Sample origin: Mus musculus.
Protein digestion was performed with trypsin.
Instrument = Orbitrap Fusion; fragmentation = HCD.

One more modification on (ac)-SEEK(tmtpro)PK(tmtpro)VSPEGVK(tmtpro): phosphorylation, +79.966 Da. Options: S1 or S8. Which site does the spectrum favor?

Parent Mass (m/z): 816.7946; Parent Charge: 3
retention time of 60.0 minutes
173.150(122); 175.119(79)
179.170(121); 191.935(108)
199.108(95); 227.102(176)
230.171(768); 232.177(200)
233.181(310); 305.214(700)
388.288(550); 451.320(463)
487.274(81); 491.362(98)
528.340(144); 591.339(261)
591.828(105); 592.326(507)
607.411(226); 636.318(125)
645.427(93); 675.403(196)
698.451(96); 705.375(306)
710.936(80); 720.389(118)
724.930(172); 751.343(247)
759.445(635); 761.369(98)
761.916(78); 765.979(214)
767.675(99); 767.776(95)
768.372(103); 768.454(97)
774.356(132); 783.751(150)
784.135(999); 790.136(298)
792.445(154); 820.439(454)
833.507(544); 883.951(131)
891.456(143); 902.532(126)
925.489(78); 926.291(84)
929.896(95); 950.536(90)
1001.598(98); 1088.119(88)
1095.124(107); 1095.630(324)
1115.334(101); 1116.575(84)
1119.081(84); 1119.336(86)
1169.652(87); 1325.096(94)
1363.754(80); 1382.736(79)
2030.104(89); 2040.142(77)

The modification is on S8: (ac)-SEEK(tmtpro)PK(tmtpro)VS(ph)PEGVK(tmtpro). Checked against b6(2+) at 675.403, b7(2+) at 724.930 and b4 at 820.439: S8 fits, no fit for S1.

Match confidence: 99%
Peak assignments: tag ion 305.214, y1 451.320, y3 607.411, b6(2+) 675.403, b7(2+) 724.930, b8-H3PO4(2+) 759.445, y9-H3PO4(2+) 765.979, precursor-H3PO4(3+) 784.135, a4 792.445, b4 820.439, y5 833.507, y6-H3PO4 902.532, b12-H3PO4(2+) 950.536, y7-H3PO4 1001.598